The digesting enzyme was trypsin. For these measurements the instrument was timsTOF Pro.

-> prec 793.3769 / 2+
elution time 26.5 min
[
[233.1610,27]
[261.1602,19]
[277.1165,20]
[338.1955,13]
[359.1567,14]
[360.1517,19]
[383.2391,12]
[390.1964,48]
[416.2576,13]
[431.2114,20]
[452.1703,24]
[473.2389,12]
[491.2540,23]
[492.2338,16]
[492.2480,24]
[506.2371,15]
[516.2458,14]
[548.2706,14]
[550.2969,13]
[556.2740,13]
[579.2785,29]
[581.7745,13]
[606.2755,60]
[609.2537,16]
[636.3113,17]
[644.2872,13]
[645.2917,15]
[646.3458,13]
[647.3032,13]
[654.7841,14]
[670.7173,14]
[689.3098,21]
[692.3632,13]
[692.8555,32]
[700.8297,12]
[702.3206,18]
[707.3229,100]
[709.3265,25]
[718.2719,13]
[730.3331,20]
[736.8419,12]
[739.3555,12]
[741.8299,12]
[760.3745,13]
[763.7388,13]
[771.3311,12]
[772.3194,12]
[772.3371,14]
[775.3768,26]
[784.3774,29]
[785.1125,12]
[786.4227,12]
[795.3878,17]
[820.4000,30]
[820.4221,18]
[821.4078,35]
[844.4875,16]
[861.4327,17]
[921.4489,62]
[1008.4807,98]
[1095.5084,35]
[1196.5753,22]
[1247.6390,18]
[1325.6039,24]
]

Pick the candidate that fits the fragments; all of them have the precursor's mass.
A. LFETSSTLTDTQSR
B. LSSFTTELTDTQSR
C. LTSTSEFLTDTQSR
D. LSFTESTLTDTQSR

A, peptide LFETSSTLTDTQSR. In terms of matched b and y ions, the counts are 13 for A, 7 for B, 7 for C and 9 for D.

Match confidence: high
Peaks accounted for:
a2: 233.1610
b2: 261.1602
int. FE: 277.1165
b3: 390.1964
int. TLTD: 431.2114
b4-H2O: 473.2389
b4: 491.2540
y10++: 548.2706
y5: 606.2755
b6-H2O: 647.3032
y12-NH3++: 654.7841
y6-H2O: 689.3098
y6: 707.3229
y13++: 736.8419
parent-H2O++: 784.3774
y7: 820.4221
b8-H2O: 861.4327
y8: 921.4489
y9: 1008.4807
b10: 1095.5084
b11: 1196.5753
y12: 1325.6039